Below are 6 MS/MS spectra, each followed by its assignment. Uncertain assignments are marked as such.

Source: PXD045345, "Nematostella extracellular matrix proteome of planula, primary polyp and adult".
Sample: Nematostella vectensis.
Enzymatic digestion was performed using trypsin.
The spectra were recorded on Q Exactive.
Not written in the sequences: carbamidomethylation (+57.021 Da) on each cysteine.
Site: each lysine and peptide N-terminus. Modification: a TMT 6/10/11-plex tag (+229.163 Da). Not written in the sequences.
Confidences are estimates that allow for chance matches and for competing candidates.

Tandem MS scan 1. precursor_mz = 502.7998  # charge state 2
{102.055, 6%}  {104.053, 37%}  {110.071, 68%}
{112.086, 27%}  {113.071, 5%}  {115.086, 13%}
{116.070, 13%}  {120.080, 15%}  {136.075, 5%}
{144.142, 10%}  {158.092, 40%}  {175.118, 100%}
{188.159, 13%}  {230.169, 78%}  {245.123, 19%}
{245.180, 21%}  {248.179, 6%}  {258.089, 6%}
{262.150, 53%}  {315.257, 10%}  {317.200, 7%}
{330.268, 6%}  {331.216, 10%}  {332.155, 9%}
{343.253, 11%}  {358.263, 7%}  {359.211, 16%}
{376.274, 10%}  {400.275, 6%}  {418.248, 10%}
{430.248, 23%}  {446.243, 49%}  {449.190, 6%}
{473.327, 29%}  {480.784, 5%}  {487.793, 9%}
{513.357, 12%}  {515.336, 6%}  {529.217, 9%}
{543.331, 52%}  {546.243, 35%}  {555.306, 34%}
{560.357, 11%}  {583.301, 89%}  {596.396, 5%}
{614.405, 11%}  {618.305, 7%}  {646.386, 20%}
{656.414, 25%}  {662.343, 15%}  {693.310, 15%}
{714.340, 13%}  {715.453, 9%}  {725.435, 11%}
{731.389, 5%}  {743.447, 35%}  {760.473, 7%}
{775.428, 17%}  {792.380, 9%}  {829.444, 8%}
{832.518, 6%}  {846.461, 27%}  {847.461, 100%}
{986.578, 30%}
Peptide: EALLSSR
Confidence in the match: 0.65
Other candidates: EAITVSR (0.15)
Matched peaks (best match):
* 175.118 = y1+
* 230.169 = whole tag
* 262.150 = y2+
* 543.331 = b3+
* 158.092 = y1-NH3+
* 743.447 = b5+
* 112.086 = immonium R-NH3
* 656.414 = b4+
* 430.248 = b2+
* 646.386 = y6+
* 245.123 = y2-NH3+
* 359.211 = b1+
* 725.435 = b5-H2O+
* 331.216 = a1+
* 715.453 = a5+
* 332.155 = y3-NH3+
* 102.055 = immonium E
* 515.336 = a3+

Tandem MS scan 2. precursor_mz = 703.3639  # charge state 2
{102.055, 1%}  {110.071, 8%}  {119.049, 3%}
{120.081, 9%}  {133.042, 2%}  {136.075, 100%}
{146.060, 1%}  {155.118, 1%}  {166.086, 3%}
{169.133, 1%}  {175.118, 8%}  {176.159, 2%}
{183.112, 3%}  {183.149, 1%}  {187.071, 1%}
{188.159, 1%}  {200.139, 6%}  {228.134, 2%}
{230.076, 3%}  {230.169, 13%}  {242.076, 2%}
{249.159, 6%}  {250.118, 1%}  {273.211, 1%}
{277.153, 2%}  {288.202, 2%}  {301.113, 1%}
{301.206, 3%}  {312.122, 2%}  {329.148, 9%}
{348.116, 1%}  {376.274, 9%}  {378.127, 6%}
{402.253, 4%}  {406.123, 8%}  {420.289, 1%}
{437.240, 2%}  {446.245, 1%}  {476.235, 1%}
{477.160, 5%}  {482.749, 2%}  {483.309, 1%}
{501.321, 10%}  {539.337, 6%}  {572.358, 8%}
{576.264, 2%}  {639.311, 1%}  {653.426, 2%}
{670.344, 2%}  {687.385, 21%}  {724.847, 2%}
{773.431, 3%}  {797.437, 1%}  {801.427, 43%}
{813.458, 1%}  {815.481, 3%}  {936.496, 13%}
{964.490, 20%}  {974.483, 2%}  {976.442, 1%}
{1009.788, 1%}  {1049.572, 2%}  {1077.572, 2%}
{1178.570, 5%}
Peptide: no peptide assigned

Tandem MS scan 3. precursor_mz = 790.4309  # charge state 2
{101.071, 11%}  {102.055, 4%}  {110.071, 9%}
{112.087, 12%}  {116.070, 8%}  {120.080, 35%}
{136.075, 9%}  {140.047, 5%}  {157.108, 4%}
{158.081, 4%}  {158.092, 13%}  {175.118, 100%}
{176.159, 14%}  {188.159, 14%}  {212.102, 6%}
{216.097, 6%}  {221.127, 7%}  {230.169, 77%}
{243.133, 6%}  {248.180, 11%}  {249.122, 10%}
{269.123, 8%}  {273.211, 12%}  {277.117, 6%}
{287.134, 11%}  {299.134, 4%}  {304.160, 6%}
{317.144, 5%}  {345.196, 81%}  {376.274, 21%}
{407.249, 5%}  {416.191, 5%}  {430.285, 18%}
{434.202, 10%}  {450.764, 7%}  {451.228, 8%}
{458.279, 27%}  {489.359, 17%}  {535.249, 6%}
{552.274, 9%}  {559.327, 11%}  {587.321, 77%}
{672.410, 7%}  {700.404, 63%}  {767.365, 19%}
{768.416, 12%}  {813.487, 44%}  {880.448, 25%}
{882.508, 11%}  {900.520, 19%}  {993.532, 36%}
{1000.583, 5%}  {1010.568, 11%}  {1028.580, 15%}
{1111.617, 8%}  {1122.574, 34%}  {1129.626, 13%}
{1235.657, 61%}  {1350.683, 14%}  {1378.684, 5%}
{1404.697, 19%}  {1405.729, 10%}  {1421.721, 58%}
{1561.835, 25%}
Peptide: DLELLDLSYNR
Confidence in the match: 0.90
Precursor mass error: +1.0 ppm; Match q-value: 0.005; Residues the ladder does not order: D6-N10
Matched peaks:
* 175.118 = y1+
* 345.196 = b1+
* 587.321 = b3+
* 230.169 = whole tag
* 700.404 = b4+
* 1235.657 = y10+
* 813.487 = b5+
* 993.532 = y8+
* 1122.574 = y9+
* 458.279 = b2+
* 880.448 = y7+
* 767.365 = y6+
* 430.285 = a2+
* 158.092 = y1-NH3+
* 112.087 = immonium R-NH3
* 559.327 = a3+
* 1405.729 = b10+
* 136.075 = immonium Y
* 672.410 = a4+
* 243.133 = int LE
* 157.108 = y1-H2O+
* 102.055 = immonium E

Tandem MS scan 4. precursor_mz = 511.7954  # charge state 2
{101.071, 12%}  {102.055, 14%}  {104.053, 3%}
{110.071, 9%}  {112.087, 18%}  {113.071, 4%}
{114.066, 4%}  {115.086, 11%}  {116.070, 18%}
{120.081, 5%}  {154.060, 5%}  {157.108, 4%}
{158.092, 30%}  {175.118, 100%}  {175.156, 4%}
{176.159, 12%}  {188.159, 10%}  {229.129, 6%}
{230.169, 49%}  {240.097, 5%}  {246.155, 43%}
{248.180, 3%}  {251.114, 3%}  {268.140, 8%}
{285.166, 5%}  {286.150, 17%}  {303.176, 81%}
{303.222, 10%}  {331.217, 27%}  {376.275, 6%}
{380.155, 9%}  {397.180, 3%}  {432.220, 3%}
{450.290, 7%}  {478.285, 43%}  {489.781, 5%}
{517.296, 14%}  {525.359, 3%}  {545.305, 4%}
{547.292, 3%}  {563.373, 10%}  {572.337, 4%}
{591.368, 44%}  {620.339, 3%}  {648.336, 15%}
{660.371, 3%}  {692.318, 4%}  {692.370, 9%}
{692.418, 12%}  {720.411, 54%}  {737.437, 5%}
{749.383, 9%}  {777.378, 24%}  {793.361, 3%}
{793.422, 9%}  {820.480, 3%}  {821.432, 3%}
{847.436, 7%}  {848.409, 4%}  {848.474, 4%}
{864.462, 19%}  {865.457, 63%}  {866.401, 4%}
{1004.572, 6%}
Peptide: unknown

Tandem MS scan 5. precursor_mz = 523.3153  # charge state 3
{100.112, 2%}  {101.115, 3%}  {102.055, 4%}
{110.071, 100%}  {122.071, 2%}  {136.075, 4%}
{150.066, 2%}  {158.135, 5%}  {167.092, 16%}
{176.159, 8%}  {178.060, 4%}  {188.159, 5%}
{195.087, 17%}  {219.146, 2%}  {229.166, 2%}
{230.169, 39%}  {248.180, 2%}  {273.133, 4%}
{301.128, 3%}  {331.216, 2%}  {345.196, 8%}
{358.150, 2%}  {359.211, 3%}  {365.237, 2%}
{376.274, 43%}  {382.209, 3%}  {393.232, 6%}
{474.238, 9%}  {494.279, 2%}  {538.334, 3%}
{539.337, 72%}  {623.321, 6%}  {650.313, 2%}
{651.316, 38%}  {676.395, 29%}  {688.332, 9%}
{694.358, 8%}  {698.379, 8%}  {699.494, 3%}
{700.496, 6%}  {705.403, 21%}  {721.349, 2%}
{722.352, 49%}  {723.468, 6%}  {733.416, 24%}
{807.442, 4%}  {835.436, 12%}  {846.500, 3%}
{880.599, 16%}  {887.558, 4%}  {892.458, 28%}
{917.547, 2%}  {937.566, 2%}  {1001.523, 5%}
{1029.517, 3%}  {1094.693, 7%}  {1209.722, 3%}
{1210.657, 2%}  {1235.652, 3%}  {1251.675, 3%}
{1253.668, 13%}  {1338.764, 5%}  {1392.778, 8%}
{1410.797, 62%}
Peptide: EDVDKFK
Confidence in the match: 0.30
Matched peaks:
* 539.337 = y5-NH3++
* 376.274 = y1+
* 230.169 = whole tag
* 880.599 = y3+
* 688.332 = b4+
* 474.238 = b2+
* 1094.693 = y5+
* 102.055 = immonium E
* 1209.722 = y6+
* 359.211 = b1+
* 331.216 = a1+

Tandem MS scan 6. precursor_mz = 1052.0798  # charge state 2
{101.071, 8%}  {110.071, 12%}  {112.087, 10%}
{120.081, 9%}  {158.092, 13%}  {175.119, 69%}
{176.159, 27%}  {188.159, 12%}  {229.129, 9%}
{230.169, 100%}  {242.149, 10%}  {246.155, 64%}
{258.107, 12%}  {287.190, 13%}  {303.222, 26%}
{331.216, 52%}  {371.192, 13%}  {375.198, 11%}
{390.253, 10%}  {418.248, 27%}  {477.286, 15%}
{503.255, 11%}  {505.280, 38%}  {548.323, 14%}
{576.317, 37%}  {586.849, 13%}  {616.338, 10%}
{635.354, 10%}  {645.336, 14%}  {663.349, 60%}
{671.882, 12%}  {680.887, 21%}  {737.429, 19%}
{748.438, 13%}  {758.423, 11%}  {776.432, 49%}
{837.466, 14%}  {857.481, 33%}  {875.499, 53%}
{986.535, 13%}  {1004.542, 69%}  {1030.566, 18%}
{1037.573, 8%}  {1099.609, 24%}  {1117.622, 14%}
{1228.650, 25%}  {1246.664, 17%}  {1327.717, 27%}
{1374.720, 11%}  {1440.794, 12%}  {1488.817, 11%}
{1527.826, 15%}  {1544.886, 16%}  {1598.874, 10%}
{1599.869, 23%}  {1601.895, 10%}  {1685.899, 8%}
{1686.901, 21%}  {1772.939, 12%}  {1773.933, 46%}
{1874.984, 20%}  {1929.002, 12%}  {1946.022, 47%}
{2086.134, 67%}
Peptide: no confident match